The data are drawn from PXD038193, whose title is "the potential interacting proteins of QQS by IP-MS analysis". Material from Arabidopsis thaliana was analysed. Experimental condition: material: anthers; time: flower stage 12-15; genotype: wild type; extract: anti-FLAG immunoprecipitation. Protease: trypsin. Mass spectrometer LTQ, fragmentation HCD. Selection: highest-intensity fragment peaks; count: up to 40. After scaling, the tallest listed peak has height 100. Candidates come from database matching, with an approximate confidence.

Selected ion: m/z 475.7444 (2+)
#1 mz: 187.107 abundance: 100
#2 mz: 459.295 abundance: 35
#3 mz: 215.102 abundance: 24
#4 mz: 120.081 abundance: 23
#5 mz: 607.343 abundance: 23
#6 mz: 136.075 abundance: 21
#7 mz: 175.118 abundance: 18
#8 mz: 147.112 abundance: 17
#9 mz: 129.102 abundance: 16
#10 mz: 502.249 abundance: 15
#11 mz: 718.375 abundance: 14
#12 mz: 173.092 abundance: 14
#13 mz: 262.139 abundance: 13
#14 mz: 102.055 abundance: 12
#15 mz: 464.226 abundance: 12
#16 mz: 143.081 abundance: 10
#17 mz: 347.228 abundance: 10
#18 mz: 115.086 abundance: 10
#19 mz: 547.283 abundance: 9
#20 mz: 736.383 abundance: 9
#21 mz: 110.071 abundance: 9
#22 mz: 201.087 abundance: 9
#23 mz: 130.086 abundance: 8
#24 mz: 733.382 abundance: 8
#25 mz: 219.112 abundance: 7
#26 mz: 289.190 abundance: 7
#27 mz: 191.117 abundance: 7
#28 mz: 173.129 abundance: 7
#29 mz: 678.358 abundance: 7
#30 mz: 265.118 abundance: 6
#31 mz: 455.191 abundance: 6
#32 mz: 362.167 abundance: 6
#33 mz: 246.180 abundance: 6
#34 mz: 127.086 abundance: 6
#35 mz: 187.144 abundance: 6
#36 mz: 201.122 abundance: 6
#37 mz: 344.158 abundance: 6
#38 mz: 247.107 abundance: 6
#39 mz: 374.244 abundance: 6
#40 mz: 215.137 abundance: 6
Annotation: 147.112 y1, 246.180 y2, 347.228 y3, 607.343 y5, 736.383 y6, 215.102 b2, 129.102 y1-H2O, 130.086 y1-NH3, 718.375 y6-H2O, 187.107 a2, 173.129 internal TV-CO, 201.122 internal TV, 247.107 internal YT-H2O, 265.118 internal YT, 344.158 internal PYT-H2O, 362.167 internal PYT, 102.055 E immonium, 136.075 Y immonium
Proposed peptide: DVEPYTVK
Match probability: 0.99
Modified residues: none | Share of listed intensity explained: 55% | Observed mass: 949.474 Da